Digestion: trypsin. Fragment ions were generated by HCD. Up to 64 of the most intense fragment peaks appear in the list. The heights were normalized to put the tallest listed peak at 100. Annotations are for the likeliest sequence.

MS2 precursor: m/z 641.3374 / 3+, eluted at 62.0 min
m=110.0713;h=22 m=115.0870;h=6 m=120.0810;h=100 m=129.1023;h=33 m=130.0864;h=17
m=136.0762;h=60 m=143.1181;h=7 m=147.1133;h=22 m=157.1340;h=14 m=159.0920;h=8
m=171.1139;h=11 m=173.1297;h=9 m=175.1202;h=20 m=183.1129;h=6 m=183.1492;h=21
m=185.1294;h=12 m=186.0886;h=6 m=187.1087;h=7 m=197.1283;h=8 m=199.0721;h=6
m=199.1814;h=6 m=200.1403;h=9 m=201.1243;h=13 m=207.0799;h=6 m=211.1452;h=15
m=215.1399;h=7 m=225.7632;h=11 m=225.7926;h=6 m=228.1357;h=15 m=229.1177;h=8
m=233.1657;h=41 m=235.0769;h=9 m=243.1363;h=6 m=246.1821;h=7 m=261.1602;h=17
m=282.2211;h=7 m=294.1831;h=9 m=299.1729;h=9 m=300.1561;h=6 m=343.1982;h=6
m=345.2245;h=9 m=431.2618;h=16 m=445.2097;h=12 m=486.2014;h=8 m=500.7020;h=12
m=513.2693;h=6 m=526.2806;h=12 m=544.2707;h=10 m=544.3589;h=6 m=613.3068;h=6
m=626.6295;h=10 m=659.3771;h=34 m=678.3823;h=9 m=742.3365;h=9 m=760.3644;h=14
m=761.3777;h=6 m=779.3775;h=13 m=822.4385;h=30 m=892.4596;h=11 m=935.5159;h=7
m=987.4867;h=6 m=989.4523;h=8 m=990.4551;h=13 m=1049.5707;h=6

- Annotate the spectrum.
  y(1)+ = 147.1133; y(2)+ = 246.1821; y(4)+ = 431.2618; y(6)+ = 659.3771; y(7)+ = 822.4385; y(8)+ = 935.5159; y(9)+ = 1049.5707; b(2)+ = 235.0769; b(4)+ = 445.2097; b(5)+ = 544.2707; b(7)+ = 760.3644; b(9)+ = 987.4867; y(1)-H2O+ = 129.1023; y(1)-NH3+ = 130.0864; y(3)-NH3+ = 343.1982; b(6)-H2O+ = 613.3068; b(7)-H2O+ = 742.3365; a(2)+ = 207.0799; IAN internal = 299.1729; DIA internal = 300.1561; immonium Y = 136.0762

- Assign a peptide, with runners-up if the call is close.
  {"M[Oxidation]SPLVSELNLYDIANVK": "almost certain"}